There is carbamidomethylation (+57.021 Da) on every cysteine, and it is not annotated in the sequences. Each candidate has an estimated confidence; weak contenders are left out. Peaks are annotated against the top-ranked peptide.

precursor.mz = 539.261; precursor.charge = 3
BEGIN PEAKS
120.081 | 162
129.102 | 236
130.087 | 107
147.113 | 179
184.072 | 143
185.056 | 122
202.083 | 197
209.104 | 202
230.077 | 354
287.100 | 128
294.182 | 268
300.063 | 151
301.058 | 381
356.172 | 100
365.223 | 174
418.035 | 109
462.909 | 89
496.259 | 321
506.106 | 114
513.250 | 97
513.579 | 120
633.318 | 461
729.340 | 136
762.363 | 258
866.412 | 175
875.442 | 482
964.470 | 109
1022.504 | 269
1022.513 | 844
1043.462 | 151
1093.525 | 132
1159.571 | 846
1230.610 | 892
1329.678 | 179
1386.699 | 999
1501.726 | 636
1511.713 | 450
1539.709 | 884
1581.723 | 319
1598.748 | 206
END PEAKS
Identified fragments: F immonium = 120.081; y(1)-H2O = 129.102; y(1)-NH3 = 130.087; y(1) = 147.113; a(2) = 202.083; int. AH = 209.104; b(2) = 230.077; b(3) = 287.100; y(2) = 294.182; int. AHF = 356.172; y(3) = 365.223; y(4) = 496.259; y(5) = 633.318; y(6) = 762.363; y(7) = 875.442; y(8) = 1022.513; y(9) = 1159.571; y(10) = 1230.610; y(11) = 1329.678; y(12) = 1386.699; y(13) = 1501.726
ID: NN[+0.9840]GVAHFLEHMAFK
ID confidence: high, 95%
Alternatives: N[+0.9840]NGVAHFLEHMAFK (very low, 5%)
Mods: deamidation on N2
Monoisotopic mass: 1614.7613 Da
Explained intensity: 66%
Order not shown by the fragments: none

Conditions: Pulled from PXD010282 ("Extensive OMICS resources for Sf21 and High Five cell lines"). The study covers Spodoptera frugiperda and Trichoplusia ni. Conditions of this sample: strain: High Five; material: cells; extract: tryptic peptides, high pH reversed-phase prefractionated; method: MaxQuant Andromeda peak list, HCD FTMS. Proteolysis: trypsin. Multiply charged fragments may be listed at their singly charged m/z, since the data were charge-deconvoluted.